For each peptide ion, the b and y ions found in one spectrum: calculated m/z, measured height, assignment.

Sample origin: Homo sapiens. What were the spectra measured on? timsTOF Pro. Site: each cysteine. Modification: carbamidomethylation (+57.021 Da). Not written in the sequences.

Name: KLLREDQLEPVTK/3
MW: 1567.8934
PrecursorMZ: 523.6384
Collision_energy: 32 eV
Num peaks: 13
347.2289 100 y3
378.2242 81 b6²⁺
444.2816 30 y4
498.7955 84 b8²⁺
563.3168 69 b9²⁺
573.3243 58 y5
611.8431 85 b10²⁺
664.3644 9 y11²⁺
755.4410 67 b6
814.4669 47 y7
883.4996 58 b7
996.5837 64 b8
1125.6262 58 b9

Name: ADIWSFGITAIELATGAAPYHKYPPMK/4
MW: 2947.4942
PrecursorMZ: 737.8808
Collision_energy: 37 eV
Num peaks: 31
300.1554 56 b3
375.2061 7 y3
472.2588 62 y4
486.2347 29 b4
532.2733 82 y8²⁺
580.7997 100 y9²⁺
616.3182 68 y10²⁺
651.8368 70 y11²⁺
680.3475 67 y12²⁺
720.3351 44 b6
730.8714 52 y13²⁺
763.4171 7 y6
766.3900 48 y14²⁺
777.3566 42 b7
822.9319 73 y15²⁺
887.4532 67 y16²⁺
890.4407 44 b8
900.4760 48 y7
943.9953 59 y17²⁺
991.4883 32 b9
1030.0377 71 y19²⁺
1062.5255 23 b10
1063.5393 49 y8
1115.0905 67 y21²⁺
1157.5969 21 b22²⁺
1160.5922 28 y9
1175.6095 42 b11
1231.6293 15 y10
1304.6521 48 b12
1359.6879 43 y12
1531.7726 33 y14

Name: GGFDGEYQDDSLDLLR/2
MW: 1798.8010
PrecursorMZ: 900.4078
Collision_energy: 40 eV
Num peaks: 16
288.2030 38 y2
377.1456 100 b4
401.2871 33 y3
434.1670 19 b5
516.3140 21 y4
563.2096 33 b6
629.3981 22 y5
716.4301 35 y6
726.2729 19 b7
831.4570 18 y7
854.3315 27 b8
946.4840 36 y8
969.3585 29 b9
1074.5426 22 y9
1237.6060 15 y10
1366.6486 47 y11

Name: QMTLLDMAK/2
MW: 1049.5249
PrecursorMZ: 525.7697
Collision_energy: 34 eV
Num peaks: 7
147.1128 11 y1
349.1904 90 y3
464.2173 52 y4
577.3014 100 y5
690.3855 71 y6
791.4332 40 y7
922.4736 61 y8

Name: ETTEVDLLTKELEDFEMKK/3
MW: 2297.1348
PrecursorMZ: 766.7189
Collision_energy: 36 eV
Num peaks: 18
231.0975 94 b2
275.2078 56 y2
406.2483 34 y3
461.1878 43 b4
535.2908 43 y4
648.8289 62 y10²⁺
682.3593 83 y5
699.3527 100 y11²⁺
755.8947 55 y12²⁺
797.3862 30 y6
812.4368 84 y13²⁺
869.9502 86 y14²⁺
901.4513 80 b8
919.4844 90 y15²⁺
984.0057 82 y16²⁺
1034.5295 75 y17²⁺
1039.5128 34 y8
1168.5554 38 y9